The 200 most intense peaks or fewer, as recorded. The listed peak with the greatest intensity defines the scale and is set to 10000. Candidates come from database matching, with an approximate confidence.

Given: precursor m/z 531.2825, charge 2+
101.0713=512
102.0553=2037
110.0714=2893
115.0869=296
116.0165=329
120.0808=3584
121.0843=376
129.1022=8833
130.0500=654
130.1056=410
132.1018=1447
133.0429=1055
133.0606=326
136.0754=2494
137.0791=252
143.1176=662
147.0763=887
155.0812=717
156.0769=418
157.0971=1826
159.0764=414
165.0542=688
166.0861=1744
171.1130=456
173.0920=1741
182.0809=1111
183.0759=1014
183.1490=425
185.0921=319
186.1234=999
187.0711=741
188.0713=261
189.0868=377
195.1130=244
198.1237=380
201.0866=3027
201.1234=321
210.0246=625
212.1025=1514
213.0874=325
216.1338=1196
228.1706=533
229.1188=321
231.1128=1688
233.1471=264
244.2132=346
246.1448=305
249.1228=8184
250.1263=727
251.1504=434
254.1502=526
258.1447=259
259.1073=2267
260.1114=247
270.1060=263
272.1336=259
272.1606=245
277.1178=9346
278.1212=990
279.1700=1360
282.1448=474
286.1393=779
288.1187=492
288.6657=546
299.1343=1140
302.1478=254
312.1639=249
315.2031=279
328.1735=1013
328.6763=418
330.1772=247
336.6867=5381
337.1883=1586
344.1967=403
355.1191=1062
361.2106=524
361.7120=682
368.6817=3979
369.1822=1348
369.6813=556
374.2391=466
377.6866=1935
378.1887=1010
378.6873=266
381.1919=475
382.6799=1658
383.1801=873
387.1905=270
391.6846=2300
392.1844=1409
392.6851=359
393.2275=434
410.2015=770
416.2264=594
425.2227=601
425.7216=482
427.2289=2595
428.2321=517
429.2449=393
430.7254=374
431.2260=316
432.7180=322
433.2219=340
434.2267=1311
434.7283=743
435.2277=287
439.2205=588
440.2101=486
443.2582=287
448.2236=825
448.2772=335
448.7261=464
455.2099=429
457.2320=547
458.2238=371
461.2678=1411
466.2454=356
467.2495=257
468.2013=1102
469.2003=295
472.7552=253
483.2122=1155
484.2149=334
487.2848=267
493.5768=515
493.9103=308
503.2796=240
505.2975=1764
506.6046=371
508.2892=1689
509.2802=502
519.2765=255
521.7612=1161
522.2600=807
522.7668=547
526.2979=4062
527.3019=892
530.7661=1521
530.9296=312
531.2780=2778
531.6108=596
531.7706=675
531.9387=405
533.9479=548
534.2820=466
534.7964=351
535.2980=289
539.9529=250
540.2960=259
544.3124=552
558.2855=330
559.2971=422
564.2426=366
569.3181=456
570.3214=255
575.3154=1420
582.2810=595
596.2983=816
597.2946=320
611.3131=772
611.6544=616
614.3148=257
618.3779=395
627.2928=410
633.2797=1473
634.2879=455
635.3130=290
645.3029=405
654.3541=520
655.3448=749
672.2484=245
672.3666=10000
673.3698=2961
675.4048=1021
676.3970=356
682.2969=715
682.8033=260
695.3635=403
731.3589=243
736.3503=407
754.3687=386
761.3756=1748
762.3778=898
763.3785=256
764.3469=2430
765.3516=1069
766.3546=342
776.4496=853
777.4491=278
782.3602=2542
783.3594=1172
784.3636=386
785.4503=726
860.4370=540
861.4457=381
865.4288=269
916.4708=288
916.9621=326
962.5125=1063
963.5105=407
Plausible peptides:
1) EFIPNSKVQ, probability 99%
Modifications: none
Molecular formula: C48H76N12O15
Calculated mass: 1060.5553 Da
Cleavages seen: 7 of 8
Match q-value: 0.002
Species: Homo sapiens
Measured neutral mass: 1060.550 Da
Termini: one end was not made by the enzyme
Order not shown by the fragments: E1-F2
What each peak is:
101.0713	immonium Q
102.0553	a1
120.0808	immonium F
121.0843	immonium F iso1
130.0500	y1-17
147.0763	y1
229.1188	y2-17
246.1448	y2
249.1228	a2
250.1263	a2 iso1
259.1073	b2-18
260.1114	b2-18 iso1
277.1178	b2
278.1212	b2 iso1
299.1343	internal-PNS
312.1639	internal-NSK-18
315.2031	internal-SKV
328.1735	y6-17^2+
328.6763	y6-17^2+ iso1
330.1772	internal-NSK
336.6867	y6^2+
337.1883	y6^2+ iso1
374.2391	y3
393.2275	y7^2+
427.2289	internal-PNSK
428.2321	internal-PNSK iso1
429.2449	internal-NSKV
443.2582	y4-18
461.2678	y4
526.2979	internal-PNSKV
527.3019	internal-PNSKV iso1
558.2855	y5-17
575.3154	y5
654.3541	y6-18
655.3448	y6-17
672.3666	y6
673.3698	y6 iso1
785.4503	y7

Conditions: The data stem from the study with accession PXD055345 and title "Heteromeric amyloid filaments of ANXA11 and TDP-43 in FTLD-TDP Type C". Sample source (organism): Homo sapiens. The sample: material: prefrontal cortex, sarkosyl-insoluble filament extract; clinical group: FTLD-TDP type C; extract: sarkosyl-insoluble, chymotrypsin digest; fraction: 2. The protease here was chymotrypsin. Spectra were recorded on Q Exactive Plus using HCD fragmentation.